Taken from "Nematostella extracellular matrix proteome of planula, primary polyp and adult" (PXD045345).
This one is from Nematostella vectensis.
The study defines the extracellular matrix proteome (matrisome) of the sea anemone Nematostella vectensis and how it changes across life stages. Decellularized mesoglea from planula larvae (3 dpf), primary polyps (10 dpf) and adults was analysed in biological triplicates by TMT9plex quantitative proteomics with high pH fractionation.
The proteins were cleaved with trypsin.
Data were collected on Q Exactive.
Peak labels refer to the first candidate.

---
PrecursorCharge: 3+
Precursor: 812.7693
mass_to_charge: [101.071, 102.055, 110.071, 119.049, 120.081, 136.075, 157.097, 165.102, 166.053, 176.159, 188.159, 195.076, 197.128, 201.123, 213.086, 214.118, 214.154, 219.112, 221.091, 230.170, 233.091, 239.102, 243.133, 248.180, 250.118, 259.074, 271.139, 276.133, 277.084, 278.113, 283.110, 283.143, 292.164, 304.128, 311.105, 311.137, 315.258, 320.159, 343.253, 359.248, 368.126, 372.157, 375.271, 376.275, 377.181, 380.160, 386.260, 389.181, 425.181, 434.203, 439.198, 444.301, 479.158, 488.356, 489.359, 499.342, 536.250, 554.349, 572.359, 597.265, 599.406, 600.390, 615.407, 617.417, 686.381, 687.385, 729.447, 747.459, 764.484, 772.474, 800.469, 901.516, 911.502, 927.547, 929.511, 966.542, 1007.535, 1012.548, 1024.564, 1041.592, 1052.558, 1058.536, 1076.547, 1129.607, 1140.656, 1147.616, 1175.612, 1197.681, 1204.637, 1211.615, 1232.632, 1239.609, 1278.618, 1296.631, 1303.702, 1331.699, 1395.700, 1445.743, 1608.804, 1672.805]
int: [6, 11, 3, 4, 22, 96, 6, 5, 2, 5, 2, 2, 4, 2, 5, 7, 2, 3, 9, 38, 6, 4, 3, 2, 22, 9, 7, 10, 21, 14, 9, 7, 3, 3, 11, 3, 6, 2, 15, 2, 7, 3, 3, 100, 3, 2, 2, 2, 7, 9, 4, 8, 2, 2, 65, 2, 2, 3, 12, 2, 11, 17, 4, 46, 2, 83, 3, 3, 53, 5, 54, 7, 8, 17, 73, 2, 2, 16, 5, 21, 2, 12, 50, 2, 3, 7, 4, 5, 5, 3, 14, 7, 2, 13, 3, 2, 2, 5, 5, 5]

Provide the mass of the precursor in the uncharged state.
2435.286 Da, which is the difference m/z − 1.00728 multiplied by 3.

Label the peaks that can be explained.
101.071: Q immonium | 102.055: E immonium | 120.081: F immonium | 136.075: Y immonium | 157.097: internal GV | 214.118: internal VN | 221.091: internal YG | 230.170: whole tag | 243.133: internal LE | 250.118: internal NY-CO | 259.074: internal EM(ox)-H2O | 271.139: internal GVN | 276.133: internal FQ | 277.084: internal EM(ox) | 278.113: internal NY | 283.110: internal M(ox)Y-CO | 283.143: internal YF-CO | 311.105: internal M(ox)Y | 311.137: internal YF | 315.258: a1 | 320.159: internal YGV | 343.253: b1 | 359.248: y1-NH3 | 368.126: internal M(ox)YG | 376.275: y1 | 377.181: internal VNY | 425.181: internal NYF | 434.203: internal YGVN | 439.198: internal YFQ | 444.301: b2 | 489.359: y2 | 554.349: b3-H2O | 572.359: b3 | 599.406: y3-H2O | 600.390: y3-NH3 | 617.417: y3 | 687.385: b4 | 747.459: y4-NH3 | 764.484: y4 | 772.474: a5 | 800.469: b5 | 901.516: a6 | 911.502: b6-H2O | 927.547: y5 | 929.511: b6 | 1012.548: b7-CH4SO | 1024.564: y6-NH3 | 1041.592: y6 | 1058.536: b7-H2O | 1076.547: b7 | 1140.656: y7 | 1175.612: b8-CH4SO | 1197.681: y8 | 1211.615: a8 | 1232.632: b9-CH4SO | 1239.609: b8 | 1278.618: b9-H2O | 1296.631: b9 | 1331.699: b10-CH4SO | 1395.700: b10 | 1445.743: b11-CH4SO | 1608.804: b12-CH4SO | 1672.805: b12

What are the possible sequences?
(tmt)-ITQDLEM(ox)YGVNYFQIK(tmt)
ID confidence: high